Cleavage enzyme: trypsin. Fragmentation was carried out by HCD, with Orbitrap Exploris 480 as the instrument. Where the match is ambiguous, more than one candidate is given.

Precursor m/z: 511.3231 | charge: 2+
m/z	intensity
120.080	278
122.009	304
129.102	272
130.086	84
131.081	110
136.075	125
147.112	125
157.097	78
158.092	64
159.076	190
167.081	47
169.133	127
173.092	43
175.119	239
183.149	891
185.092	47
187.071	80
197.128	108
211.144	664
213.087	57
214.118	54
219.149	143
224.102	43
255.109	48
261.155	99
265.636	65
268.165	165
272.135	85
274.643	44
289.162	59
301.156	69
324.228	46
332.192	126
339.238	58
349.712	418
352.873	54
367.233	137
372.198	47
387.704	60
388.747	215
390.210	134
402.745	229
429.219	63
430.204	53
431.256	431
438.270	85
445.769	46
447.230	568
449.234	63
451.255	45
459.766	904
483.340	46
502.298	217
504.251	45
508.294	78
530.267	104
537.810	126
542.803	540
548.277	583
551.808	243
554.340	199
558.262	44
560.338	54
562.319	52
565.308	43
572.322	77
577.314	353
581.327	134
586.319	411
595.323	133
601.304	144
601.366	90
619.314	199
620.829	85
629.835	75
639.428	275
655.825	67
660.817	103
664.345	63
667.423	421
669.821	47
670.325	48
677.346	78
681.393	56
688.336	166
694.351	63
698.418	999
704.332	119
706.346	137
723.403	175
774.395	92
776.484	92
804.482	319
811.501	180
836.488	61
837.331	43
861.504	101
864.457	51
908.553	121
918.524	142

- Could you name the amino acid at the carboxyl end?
  K (lysine).

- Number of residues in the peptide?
  Number of residues: 10.

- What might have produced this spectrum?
  IPLPVAVANK (confidence 99%)

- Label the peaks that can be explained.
  129.102: y1-H2O, 130.086: y1-NH3, 147.112: y1, 183.149: a2, 211.144: b2, 261.155: y2, 268.165: PVA internal, 324.228: b3, 332.192: y3, 349.712: y7 2+, 367.233: PVAV internal, 431.256: y4, 438.270: PVAVA internal, 502.298: y5, 601.366: y6, 681.393: y7-NH3, 698.418: y7, 811.501: y8, 908.553: y9
Probably co-isolated: RVLGQLHGGPSSC[Methylthio]SATGTNR (4+, m/z 511.75): 175.119: y1, 289.162: y2, 390.210: y3, 447.230: y4, 548.277: y5, 554.340: b5, 619.314: y6, 667.423: b6, 706.346: y7, 804.482: b7, 861.504: b8, 918.524: b9